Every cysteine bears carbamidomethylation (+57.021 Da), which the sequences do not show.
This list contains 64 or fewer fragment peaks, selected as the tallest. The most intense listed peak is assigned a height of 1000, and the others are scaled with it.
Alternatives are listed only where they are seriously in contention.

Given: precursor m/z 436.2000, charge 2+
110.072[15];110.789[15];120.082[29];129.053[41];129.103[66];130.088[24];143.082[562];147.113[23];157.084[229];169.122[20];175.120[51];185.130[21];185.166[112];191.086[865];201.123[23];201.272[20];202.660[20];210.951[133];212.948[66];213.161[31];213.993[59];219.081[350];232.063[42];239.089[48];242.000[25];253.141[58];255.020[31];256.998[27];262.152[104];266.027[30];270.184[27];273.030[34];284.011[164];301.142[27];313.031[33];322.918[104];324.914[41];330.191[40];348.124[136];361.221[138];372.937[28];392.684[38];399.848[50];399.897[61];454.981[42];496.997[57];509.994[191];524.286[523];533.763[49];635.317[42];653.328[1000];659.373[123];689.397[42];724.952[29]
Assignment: SMEYVSR (confidence 0.90)
Modifications: none
Monoisotopic mass: 870.3906 Da
Precursor mass error: -5.9 ppm
Backbone bonds with an ion: 6 of 6
From protein: Basic helix-loop-helix ARNT-like protein 1 (BMAL1, O00327)
Residues: 337-343
Species: Homo sapiens
Residues the ladder does not order: none
Fragment ions: 653.328 y5, 191.086 a2, 524.286 y4, 219.081 b2, 361.221 y3, 348.124 b3, 262.152 y2, 175.120 y1, 635.317 y5-18, 392.684 y6(2+)

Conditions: Derived from Homo sapiens. Protease used: trypsin. Peptide fragmentation: HCD.